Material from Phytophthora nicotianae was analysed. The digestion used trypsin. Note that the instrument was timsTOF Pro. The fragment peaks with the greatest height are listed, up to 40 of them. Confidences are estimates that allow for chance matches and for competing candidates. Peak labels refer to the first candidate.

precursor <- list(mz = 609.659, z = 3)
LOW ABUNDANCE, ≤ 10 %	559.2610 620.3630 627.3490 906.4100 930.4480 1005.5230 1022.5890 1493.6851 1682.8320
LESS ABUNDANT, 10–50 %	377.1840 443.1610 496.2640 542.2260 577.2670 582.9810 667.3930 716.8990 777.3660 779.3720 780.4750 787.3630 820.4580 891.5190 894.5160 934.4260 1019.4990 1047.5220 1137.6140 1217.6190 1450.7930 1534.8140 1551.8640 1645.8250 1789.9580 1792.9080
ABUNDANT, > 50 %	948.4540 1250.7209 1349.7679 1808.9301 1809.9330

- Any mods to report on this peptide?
  Yes, as follows: oxidation on M2.

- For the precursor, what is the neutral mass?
  1825.955 Da. Working: subtract the proton mass 1.00728 from the m/z, then multiply by 3.

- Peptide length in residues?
  Length: 16 residues.

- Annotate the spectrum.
  y6: 667.3930
y7: 780.4750
y8: 894.5160
y9: 1022.5890
y10: 1137.6140
y12: 1349.7679
y13: 1450.7930
y14: 1551.8640
b5: 577.2670
y13-H2O^2: 716.8990
y14-NH3: 1534.8140
b5-H2O: 559.2610
b7-H2O: 787.3630
b13-NH3: 1493.6851

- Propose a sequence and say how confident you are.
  {"QM(+15.99)TTVLDQNIHNVAVK": "99%"}

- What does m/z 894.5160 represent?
  The ion at m/z 894.5160 is y8, corresponding to the last 8 residues (NIHNVAVK), charge 1+.

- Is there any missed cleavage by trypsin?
  No site was missed.

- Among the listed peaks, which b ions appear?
  b5.

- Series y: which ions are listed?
  y6, y7, y8, y9, y10, y12, y13 and y14.